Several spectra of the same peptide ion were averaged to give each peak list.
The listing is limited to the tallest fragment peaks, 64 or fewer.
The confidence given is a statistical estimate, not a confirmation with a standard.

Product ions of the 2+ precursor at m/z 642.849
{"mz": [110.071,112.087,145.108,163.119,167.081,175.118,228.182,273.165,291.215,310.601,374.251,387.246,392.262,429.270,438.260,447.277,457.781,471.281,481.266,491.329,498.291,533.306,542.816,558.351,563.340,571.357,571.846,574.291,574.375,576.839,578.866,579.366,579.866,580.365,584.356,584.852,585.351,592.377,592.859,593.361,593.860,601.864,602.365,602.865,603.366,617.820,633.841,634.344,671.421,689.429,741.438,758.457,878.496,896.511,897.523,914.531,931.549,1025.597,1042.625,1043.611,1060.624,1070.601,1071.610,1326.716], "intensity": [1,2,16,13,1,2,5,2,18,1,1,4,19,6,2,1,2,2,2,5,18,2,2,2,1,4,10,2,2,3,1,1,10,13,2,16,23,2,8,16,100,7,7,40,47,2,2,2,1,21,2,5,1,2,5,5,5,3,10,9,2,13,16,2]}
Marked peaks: [(291.22, "y1 +K(itraq4)"), (392.26, "y2 +T"), (491.33, "y3 +V"), (592.38, "y4 +T"), (689.43, "y5 +P"), (273.17, "b1 +(itraq4)-Q"), (429.27, "b2 +R"), (374.25, "y2-H2O"), (574.38, "y4-H2O"), (671.42, "y5-H2O"), (758.46, "y6-H3PO4"), (457.78, "y7-H3PO4++"), (498.29, "b3-H3PO4"), (896.51, "b7-H3PO4"), (593.86, "parent-H3PO4++"), (633.84, "parent-H2O++"), (112.09, "imm R-NH3"), (145.11, "cleaved tag"), (634.34, "parent-H2O++ M+1")]
Ranked matches:
- (itraq4)-QRS(ph)PTVTK(itraq4) (99%)
Mods: an iTRAQ 4-plex tag on the N-terminus, phosphorylation on S3 and an iTRAQ 4-plex tag on K8; Monoisotopic mass: 1283.6842 Da; Explained intensity: 41%; Bonds covered: 7 of 7; From protein: Serine/arginine repetitive matrix protein 1 (Srrm1, Q52KI8); Protein positions: 662-669

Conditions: Sample from Mus musculus. MS/MS fragmentation: HCD.